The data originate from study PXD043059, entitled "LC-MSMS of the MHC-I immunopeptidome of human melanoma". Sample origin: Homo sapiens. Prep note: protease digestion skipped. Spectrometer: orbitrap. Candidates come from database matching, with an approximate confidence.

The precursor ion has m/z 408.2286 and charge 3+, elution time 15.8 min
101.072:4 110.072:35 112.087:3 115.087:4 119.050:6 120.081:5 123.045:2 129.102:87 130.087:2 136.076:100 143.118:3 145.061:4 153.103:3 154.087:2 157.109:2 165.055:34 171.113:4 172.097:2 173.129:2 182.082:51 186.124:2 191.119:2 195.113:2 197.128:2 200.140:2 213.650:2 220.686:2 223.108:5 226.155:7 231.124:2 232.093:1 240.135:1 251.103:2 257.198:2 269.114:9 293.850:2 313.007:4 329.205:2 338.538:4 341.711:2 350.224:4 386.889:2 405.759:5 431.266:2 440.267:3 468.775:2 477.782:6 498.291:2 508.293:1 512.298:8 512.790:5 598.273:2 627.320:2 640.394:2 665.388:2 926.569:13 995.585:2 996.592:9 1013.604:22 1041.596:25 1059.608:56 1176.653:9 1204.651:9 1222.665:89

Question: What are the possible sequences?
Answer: RLRQAGKSGSY
Match confidence: near certain, 99%
Next best: none in contention

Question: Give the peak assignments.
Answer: 136.076 is Y immonium, 1222.665 is precursor, 182.082 is y1, 1041.596 is b10, 1013.604 is a10, 269.114 is y2, 512.298 is b10-H2O++, 477.782 is b9++, 512.790 is b10-NH3++, 405.759 is b7++, 101.072 is Q immonium, 440.267 is b8-H2O++, 112.087 is R-NH3 immonium, 251.103 is y2-H2O, 468.775 is b9-H2O++, 665.388 is b6-NH3, 213.650 is b3++, 341.711 is b6++, 232.093 is internal SGS

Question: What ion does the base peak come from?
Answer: m/z 136.076 is labelled Y immonium, which refers to the immonium ion of tyrosine.

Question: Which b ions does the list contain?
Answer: b3, b6, b7, b9 and b10.